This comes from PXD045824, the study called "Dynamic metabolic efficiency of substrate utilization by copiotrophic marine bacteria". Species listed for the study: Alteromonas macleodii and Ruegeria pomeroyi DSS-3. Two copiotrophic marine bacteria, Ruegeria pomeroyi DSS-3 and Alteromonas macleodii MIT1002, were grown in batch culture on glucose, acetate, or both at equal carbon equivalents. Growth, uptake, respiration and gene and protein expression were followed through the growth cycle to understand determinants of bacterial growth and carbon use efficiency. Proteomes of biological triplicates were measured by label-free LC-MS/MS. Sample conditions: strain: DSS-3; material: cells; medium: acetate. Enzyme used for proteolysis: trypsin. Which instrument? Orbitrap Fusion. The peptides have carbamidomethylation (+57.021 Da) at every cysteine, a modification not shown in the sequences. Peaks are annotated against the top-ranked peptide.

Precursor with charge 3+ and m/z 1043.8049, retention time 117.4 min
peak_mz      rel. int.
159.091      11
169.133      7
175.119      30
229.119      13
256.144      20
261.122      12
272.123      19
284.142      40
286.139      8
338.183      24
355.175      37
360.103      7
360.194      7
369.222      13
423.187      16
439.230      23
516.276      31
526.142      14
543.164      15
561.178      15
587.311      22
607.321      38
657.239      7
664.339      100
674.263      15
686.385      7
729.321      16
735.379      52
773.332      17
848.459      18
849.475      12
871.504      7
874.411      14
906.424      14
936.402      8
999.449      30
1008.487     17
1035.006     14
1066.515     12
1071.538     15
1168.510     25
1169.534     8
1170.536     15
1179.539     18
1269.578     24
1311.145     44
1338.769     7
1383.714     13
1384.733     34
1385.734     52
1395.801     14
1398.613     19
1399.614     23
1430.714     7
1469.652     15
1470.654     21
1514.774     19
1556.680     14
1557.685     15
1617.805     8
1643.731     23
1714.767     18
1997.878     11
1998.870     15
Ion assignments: imm. W = 159.091, y1 = 175.119, int. DL = 229.119, int. PW-CO = 256.144, int. YP = 261.122, int. PW = 284.142, y2 = 338.183, int. PWA = 355.175, int. DED = 360.103, int. VYP = 360.194, y3 = 439.230, b5-H2O = 543.164, b5 = 561.178, y5 = 607.321, b6-NH3 = 657.239, y6 = 664.339, b6 = 674.263, y7 = 735.379, b7 = 773.332, y8 = 848.459, b8 = 936.402, y18++ = 999.449, y9 = 1008.487, y10 = 1168.510, y21-NH3++ = 1170.536, y11 = 1269.578, y12 = 1398.613, y12 13C = 1399.614, y13 = 1469.652, y13 13C = 1470.654, y14 = 1556.680, y14 13C = 1557.685, y15 = 1643.731, y16 = 1714.767, y18 = 1997.878, y18 13C = 1998.870
Candidate: SNDEDLVYPVPWASSAETCCLAGPATYR
Confidence: firm
Modified residues: only the fixed ones
Molecular formula: C135H201N35O47S2
Monoisotopic mass: 3128.3856 Da
Precursor error: +2.3 ppm
Intensity explained: 63%
Bonds covered: 20 of 27
Stretches of unproven order: S1-D5, P9-V10, P11-W12, P24-A25